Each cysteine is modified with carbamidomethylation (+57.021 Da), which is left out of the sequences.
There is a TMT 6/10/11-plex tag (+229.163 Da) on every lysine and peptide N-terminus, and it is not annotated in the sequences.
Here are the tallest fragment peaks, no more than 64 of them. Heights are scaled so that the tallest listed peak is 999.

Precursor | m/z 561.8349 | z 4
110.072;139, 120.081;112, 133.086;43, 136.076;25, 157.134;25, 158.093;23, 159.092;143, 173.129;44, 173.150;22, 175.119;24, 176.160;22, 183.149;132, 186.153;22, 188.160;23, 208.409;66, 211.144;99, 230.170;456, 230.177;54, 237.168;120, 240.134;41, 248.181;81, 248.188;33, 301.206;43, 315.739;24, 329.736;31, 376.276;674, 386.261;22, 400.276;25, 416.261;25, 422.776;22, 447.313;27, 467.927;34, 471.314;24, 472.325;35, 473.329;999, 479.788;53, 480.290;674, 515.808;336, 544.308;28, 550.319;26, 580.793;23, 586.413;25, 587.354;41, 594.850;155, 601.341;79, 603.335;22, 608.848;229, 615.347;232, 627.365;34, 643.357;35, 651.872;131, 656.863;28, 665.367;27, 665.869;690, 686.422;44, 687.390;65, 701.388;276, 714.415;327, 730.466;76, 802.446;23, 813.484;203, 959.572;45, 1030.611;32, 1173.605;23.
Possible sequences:
1) AKWDAWNALGSLPK (confidence 99%)
Monoisotopic mass: 2243.3035 Da | Explained intensity: 67% | Backbone bonds with an ion: 12 of 13 | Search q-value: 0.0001
Peaks accounted for: [(376.276, "y1"), (473.329, "y2"), (237.168, "y2²⁺"), (586.413, "y3"), (730.466, "y5"), (301.206, "b1"), (329.736, "b2²⁺"), (422.776, "b3²⁺"), (959.572, "b4"), (480.290, "b4²⁺"), (1030.611, "b5"), (515.808, "b5²⁺"), (608.848, "b6²⁺"), (665.869, "b7²⁺"), (701.388, "b8²⁺"), (656.863, "b7-H2O²⁺"), (183.149, "internal LP-CO"), (211.144, "internal LP"), (159.092, "immonium W"), (230.170, "intact tag")]

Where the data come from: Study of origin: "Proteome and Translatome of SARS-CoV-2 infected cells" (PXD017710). Species of origin: Homo sapiens. The digest was prepared with trypsin. Data were collected with HCD fragmentation on Q Exactive HF.